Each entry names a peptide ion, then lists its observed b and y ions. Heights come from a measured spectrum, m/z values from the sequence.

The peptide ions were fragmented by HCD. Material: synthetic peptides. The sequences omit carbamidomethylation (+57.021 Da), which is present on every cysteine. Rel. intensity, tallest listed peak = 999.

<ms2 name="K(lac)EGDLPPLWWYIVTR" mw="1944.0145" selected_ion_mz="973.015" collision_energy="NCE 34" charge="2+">
<mzs>1330.7307 502.2144 330.1660 1233.6779 665.8690 1023.5411 175.1190 837.4617 1443.8147 1615.8632 651.3824 387.1874 375.2350 488.3191 276.1666 512.2742 1136.6251 615.2985</mzs>
<intensities>999 321 286 282 252 160 134 133 106 91 91 78 67 63 61 45 42 32</intensities>
<ion>"y10" "b4" "b2" "y9" "y10^2" "y7" "y1" "y6" "y11" "y13" "y5" "b3" "y3" "y4" "y2" "y7^2" "y8" "b5"</ion>
</ms2>

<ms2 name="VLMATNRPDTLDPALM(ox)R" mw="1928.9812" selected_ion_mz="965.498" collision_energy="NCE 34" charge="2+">
<mzs>1327.6675 603.3283 175.1190 998.5088 664.3373 786.4291 213.1598 1212.6405 932.4870</mzs>
<intensities>999 349 244 176 52 49 40 35 28</intensities>
<ion>"b12" "y5" "y1" "b9" "b12^2" "b7" "b2" "b11" "y8"</ion>
</ms2>

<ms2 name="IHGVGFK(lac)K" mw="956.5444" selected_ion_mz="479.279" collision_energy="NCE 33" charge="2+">
<mzs>422.7374 707.4086 251.1503 347.2289 551.3188 147.1128 308.1717 844.4676 650.3872 494.2973 611.3300 464.2616 811.4461 407.2401</mzs>
<intensities>999 800 530 266 203 167 98 69 64 47 36 18 16 12</intensities>
<ion>"y7^2" "y6" "b2" "y2" "y4" "y1" "b3" "y7" "y5" "y3" "b6" "b5" "b7" "b4"</ion>
</ms2>

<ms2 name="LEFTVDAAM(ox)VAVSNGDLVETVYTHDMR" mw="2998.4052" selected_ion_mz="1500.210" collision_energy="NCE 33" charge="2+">
<mzs>175.1190 1464.7039 243.1339 705.3454</mzs>
<intensities>999 917 450 431</intensities>
<ion>"y1" "b14" "b2" "b6"</ion>
</ms2>